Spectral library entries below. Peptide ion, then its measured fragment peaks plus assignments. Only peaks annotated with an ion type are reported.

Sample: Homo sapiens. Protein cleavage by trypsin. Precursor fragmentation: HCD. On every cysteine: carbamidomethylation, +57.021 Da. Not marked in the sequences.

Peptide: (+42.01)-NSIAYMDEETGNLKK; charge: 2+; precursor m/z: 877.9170
1398.6615 | 38.4 <y12> / 1327.6055 | 31.0 <y11> / 1164.5542 | 22.1 <y10> / 1033.5153 | 22.9 <y9> / 918.4866 | 9.4 <y8> / 660.4001 | 9.6 <y6>
559.3542 | 9.5 <y5> / 428.2119 | 43.8 <b4> / 410.2046 | 8.0 <b4-H2O> / 357.1767 | 41.6 <b3> / 339.1663 | 48.6 <b3-H2O> / 329.1817 | 38.1 <a3>
244.0926 | 82.5 <b2> / 227.0656 | 7.7 <b2-NH3> / 226.0819 | 100.0 <b2-H2O> / 216.0977 | 8.7 <a2> / 201.1236 | 7.4 <internal-SI> / 173.1283 | 20.9 <internal-SI-CO>
157.0611 | 10.2 <b1> / 147.1127 | 11.0 <y1> / 136.0753 | 21.0 <imm. Y> / 129.1021 | 31.0 <y1-H2O> / 129.0654 | 6.6 <a1>
Confidence: 0.99